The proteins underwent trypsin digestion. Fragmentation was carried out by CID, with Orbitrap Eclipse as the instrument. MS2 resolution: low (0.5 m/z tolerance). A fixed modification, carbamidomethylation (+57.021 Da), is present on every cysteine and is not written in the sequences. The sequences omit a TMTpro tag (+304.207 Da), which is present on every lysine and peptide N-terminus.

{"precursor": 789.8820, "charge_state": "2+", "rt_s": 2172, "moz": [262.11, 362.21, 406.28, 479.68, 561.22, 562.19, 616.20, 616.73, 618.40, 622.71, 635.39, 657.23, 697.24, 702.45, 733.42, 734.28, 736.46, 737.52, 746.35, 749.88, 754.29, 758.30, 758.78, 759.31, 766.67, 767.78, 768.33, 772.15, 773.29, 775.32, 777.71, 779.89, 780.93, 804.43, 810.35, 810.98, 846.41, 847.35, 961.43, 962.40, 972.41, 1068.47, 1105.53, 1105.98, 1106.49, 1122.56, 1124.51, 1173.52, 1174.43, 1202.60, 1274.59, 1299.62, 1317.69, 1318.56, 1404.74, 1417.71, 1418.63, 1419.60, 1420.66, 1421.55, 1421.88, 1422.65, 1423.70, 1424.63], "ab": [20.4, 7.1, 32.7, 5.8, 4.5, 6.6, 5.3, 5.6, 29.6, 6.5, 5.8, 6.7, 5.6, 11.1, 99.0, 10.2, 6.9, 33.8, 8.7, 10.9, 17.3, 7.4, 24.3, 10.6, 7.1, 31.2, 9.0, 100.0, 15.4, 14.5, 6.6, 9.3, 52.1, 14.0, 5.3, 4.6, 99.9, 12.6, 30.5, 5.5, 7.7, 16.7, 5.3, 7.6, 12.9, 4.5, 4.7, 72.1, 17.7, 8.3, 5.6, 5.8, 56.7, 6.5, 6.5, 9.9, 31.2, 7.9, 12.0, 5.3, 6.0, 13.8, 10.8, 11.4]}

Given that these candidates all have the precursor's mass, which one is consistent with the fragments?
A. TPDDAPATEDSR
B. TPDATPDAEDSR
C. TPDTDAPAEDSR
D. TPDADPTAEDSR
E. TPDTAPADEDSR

A, that is, TPDDAPATEDSR.

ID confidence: very high, 99%
What each peak is: {"y(2)": 262.11, "b(1)": 406.28, "b(3)": 618.40, "b(4)": 733.42, "b(4)+i": 734.28, "y(7)-NH3": 758.30, "y(7)": 775.32, "precursor-H2O^2": 780.93, "b(5)": 804.43, "y(8)": 846.41, "y(8)+i": 847.35, "y(9)": 961.43, "y(9)+i": 962.40, "b(7)": 972.41, "y(11)": 1173.52, "y(11)+i": 1174.43, "b(9)": 1202.60, "b(10)-H2O": 1299.62, "b(10)": 1317.69, "b(10)+i": 1318.56, "b(11)": 1404.74}